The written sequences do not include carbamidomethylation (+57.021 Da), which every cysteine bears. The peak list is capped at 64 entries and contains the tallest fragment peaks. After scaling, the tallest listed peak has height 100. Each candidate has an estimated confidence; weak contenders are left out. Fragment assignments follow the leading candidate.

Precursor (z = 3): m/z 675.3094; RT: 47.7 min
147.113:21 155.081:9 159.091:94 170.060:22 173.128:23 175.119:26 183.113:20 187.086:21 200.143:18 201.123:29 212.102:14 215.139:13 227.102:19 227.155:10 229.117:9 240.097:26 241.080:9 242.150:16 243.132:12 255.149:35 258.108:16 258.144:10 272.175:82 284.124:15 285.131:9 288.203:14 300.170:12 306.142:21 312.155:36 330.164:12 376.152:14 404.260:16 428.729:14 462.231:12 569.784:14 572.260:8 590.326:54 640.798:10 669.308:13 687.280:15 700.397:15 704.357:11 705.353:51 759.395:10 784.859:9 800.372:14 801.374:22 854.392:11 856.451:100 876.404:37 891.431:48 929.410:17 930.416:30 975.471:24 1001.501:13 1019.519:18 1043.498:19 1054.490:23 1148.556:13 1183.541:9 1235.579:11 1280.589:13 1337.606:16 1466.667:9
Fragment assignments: 147.11 = y(1), 404.26 = y(3), 590.33 = y(5), 705.35 = y(6), 891.43 = y(7), 1054.49 = y(8), 1183.54 = y(9), 1280.59 = y(10), 640.80 = y(10)^2, 1337.61 = y(11), 669.31 = y(11)^2, 1466.67 = y(12), 300.17 = b(2), 272.18 = a(2), 284.12 = internal-EGP, 159.09 = immonium W
Leading candidate: WIEQEGPEYWDGETRK as its M+1 isotope, 90%
Formula: C91H127N23O30 | Observed mass: 2022.906 Da (M+1 peak)

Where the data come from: Species of origin: Homo sapiens. Sample details: clinical group: rheumatoid arthritis; material: CD56+ NK cells; treatment: tocilizumab; time: 4 months; method: LC-MS/MS Q Exactive. Precursor fragmentation: HCD.